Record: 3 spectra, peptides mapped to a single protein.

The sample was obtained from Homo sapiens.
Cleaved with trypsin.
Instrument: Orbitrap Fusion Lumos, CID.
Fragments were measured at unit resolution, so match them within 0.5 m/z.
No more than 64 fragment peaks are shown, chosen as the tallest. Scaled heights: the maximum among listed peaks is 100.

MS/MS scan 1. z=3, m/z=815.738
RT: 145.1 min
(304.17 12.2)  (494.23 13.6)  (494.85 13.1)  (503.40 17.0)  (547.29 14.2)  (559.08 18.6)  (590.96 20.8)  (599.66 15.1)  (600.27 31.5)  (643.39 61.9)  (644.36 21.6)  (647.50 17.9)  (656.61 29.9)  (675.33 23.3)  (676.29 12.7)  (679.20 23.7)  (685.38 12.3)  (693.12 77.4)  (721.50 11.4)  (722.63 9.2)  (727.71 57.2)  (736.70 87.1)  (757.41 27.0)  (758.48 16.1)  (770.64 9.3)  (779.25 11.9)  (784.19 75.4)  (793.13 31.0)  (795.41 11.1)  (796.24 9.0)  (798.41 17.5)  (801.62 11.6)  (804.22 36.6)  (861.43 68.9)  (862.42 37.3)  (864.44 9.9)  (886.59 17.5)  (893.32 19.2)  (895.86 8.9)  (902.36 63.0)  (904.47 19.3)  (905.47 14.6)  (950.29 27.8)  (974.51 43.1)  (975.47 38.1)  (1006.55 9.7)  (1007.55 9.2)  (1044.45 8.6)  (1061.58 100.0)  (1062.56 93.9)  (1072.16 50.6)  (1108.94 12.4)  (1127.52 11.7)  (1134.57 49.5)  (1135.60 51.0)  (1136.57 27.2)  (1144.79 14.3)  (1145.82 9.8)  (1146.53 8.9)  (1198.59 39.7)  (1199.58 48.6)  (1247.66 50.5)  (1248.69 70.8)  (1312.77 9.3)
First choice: [TMT6plex]-NIADGGFTELHSLWQNEER
Conf.: 0.99
Matched peaks: [(304.17, "y2"), (547.29, "y4"), (590.96, "y9-H2O(2+)"), (600.27, "y9(2+)"), (643.39, "b4"), (644.36, "b4 isotope"), (647.50, "y10-H2O(2+)"), (656.61, "y10(2+)"), (675.33, "y5"), (676.29, "y5 isotope"), (693.12, "b11(2+)"), (736.70, "b12(2+)"), (757.41, "b6"), (758.48, "b6 isotope"), (793.13, "b13(2+)"), (861.43, "y6"), (862.42, "y6 isotope"), (864.44, "y14-H2O(2+)"), (902.36, "y15(2+)"), (904.47, "b7"), (950.29, "b15(2+)"), (974.51, "y7"), (1044.45, "y8-NH3"), (1061.58, "y8"), (1134.57, "b9"), (1198.59, "y9"), (1247.66, "b10")]

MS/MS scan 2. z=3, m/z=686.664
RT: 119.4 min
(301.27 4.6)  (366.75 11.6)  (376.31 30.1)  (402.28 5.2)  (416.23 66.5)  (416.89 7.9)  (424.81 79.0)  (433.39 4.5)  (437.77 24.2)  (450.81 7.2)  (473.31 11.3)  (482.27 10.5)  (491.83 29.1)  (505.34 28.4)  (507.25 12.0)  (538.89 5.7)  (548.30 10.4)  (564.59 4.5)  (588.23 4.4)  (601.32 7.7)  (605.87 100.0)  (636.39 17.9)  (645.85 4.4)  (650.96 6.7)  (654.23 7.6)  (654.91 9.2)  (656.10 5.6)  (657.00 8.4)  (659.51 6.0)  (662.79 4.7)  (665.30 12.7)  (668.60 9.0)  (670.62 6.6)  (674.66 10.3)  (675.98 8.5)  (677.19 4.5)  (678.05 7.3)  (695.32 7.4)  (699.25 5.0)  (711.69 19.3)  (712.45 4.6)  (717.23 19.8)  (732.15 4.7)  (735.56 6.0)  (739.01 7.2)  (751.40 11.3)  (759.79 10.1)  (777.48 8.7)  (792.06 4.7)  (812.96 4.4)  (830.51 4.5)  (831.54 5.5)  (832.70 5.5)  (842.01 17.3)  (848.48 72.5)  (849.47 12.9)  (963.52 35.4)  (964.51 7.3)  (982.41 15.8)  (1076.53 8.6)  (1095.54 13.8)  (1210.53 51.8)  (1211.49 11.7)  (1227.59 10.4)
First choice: [TMT6plex]-AYHMVC[Trioxidation]LDPDMEK[TMT6plex]
Conf.: 0.90
Matched peaks: [(301.27, "b1"), (366.75, "b4(2+)"), (376.31, "y1"), (416.23, "b5(2+)"), (424.81, "y5(2+)"), (473.31, "y6-H2O(2+)"), (482.27, "y6(2+)"), (491.83, "b6(2+)"), (505.34, "y2"), (538.89, "y7(2+)"), (548.30, "b7(2+)"), (601.32, "b3"), (605.87, "b8(2+)"), (636.39, "y3"), (711.69, "b10(2+)"), (751.40, "y4"), (777.48, "b11(2+)"), (830.51, "y5-H2O"), (842.01, "b12(2+)"), (848.48, "y5"), (849.47, "y5 isotope"), (963.52, "y6"), (982.41, "b6"), (1076.53, "y7"), (1095.54, "b7"), (1210.53, "b8"), (1211.49, "b8 isotope"), (1227.59, "y8")]

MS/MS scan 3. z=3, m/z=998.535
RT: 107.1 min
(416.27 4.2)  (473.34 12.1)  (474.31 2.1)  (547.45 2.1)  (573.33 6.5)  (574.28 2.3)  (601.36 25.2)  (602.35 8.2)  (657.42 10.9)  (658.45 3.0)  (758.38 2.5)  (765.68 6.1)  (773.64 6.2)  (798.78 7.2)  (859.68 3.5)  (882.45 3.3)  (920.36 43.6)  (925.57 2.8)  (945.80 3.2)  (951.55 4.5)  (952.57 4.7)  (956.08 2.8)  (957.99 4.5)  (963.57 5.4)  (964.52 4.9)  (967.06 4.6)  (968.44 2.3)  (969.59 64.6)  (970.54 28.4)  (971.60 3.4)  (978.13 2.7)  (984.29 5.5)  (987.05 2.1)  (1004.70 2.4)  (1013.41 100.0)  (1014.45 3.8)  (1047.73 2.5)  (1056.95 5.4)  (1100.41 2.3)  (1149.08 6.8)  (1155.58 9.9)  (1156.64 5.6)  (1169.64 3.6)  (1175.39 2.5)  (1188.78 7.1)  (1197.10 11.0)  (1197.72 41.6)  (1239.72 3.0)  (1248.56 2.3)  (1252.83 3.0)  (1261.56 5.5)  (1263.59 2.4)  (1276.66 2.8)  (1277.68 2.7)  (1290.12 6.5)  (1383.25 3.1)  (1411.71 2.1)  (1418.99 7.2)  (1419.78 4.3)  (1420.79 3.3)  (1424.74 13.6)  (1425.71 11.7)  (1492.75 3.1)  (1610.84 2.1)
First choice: [TMT6plex]-WGQPPSPTPVPRPPDADPNTPSPK[TMT6plex]
Conf.: 0.99
Matched peaks: [(416.27, "b1"), (473.34, "y2 or b2"), (601.36, "b3"), (602.35, "b3 isotope"), (657.42, "y4"), (658.45, "y4 isotope"), (765.68, "b12(2+)"), (859.68, "y14(2+)"), (882.45, "b6"), (920.36, "b15(2+)"), (952.57, "y7-NH3"), (969.59, "y7"), (970.54, "y7 isotope"), (1013.41, "b17(2+)"), (1155.58, "y9"), (1156.64, "y9 isotope"), (1197.10, "y21(2+)"), (1276.66, "b10"), (1277.68, "b10 isotope")]

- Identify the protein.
  Chromodomain-helicase-DNA-binding protein 4 (CHD4, Q14839).